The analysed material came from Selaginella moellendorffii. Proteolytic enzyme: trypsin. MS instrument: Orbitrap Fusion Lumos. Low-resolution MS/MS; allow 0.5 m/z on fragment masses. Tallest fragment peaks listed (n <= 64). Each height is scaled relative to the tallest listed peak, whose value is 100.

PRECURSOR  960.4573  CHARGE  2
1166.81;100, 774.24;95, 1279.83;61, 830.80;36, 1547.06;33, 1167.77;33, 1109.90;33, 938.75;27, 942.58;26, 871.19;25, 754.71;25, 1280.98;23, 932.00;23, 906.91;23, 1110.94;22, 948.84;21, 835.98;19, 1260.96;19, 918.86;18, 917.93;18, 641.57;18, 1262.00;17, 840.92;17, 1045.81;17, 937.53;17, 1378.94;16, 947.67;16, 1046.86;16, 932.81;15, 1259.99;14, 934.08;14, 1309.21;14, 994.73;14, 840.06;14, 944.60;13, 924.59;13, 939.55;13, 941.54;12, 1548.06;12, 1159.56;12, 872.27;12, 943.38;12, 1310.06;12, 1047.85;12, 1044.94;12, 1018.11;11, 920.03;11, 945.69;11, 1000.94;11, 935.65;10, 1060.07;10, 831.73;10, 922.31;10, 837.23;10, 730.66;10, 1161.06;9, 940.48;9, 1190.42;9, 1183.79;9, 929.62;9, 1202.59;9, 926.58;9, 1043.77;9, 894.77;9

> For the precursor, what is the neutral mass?
1918.900 Da, found by subtracting 1.00728 from the m/z and multiplying the difference by 2.

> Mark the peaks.
y6 730.66 | y8 +YT 994.73 | y9 +D 1109.90 | y10 +G 1166.81 | y11 +I 1279.83 | y12 +V 1378.94 | y14 +PA 1547.06 | y14(2+) 774.24 | y15(2+) +L 830.80 | b6 641.57 | b7 +I 754.71 | y9+i 1110.94 | y10+i 1167.77 | y11+i 1280.98 | y14+i 1548.06

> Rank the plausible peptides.
MELPAVIGDYTDFFSSK
Chance of being right: 0.99

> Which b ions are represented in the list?
b6 and b7.

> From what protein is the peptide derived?
Fumarylacetoacetase (SELMODRAFT_172914, D8RN86), residues 124 to 140; the same sequence is also encoded elsewhere (other genes: 1).

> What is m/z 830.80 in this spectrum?
m/z 830.80: y15(2+), the last 15 residues (LPAVIGDYTDFFSSK), charge 2+.